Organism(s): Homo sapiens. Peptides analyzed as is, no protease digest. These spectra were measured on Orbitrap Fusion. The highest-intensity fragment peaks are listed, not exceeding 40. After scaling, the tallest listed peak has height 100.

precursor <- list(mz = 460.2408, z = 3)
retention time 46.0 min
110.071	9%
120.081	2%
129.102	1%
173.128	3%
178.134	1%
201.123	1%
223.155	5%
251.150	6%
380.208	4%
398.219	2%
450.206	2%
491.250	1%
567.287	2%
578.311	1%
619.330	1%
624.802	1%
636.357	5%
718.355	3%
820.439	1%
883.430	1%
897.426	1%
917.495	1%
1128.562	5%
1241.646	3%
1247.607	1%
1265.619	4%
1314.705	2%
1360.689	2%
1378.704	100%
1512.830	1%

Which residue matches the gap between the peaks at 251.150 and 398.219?
The residue mass of phenylalanine (F) is 147.068, which matches the gap of 147.069.

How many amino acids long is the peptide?
Length: 11 residues.

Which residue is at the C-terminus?
Leucine or isoleucine, symbol L/I.

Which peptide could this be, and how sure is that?
HLFPTM(ox)PRHNL, 0.99

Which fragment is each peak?
110.071 imm(H)
120.081 imm(F)
223.155 a(2)
251.150 b(2)
380.208 b(3)-H2O
398.219 b(3)
491.250 y(8) 2+
567.287 b(9) 2+
578.311 b(5)-H2O
619.330 y(5)-NH3
636.357 y(5)
820.439 y(7)-CH4SO
917.495 y(8)-CH4SO
1128.562 y(9)
1241.646 y(10)
1247.607 b(10)
1378.704 p

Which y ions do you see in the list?
y5, y8, y9 and y10.